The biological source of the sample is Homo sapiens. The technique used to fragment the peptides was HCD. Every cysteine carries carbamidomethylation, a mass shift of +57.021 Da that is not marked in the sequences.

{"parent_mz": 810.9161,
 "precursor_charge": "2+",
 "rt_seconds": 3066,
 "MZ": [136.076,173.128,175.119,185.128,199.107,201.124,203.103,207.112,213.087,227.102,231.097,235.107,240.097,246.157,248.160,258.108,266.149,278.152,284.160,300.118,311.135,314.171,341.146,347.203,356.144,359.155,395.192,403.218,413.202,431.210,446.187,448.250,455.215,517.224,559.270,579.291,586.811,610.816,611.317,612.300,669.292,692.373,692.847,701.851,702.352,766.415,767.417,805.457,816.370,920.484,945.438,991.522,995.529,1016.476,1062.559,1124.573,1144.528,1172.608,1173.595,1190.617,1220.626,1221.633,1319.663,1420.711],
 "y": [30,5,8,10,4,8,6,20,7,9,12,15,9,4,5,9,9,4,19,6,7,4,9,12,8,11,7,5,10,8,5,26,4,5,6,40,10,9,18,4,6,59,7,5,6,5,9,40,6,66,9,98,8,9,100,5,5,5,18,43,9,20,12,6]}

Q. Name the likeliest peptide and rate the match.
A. LSTEQAADILMTTAR (0.99)

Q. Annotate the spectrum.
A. 173.13 a2, 175.12 y1, 201.12 b2, 203.10 TT internal, 213.09 TE-18 internal, 231.10 TE internal, 240.10 EQ-18 internal, 246.16 y2, 258.11 EQ internal, 284.16 b3-18, 341.15 TEQ-18 internal, 347.20 y3, 359.16 TEQ internal, 403.22 a4, 413.20 b4-18, 431.21 b4, 446.19 STEQ internal, 448.25 y4, 559.27 b5, 579.29 y5, 586.81 y11-18^2, 612.30 b6-18, 692.37 y6, 701.85 y13-18^2, 702.35 y13-17^2, 805.46 y7, 816.37 b8, 920.48 y8, 991.52 y9, 1062.56 y10, 1172.61 y11-18, 1190.62 y11, 1319.66 y12, 1420.71 y13

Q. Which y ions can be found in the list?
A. y1, y2, y3, y4, y5, y6, y7, y8, y9, y10, y11, y12 and y13.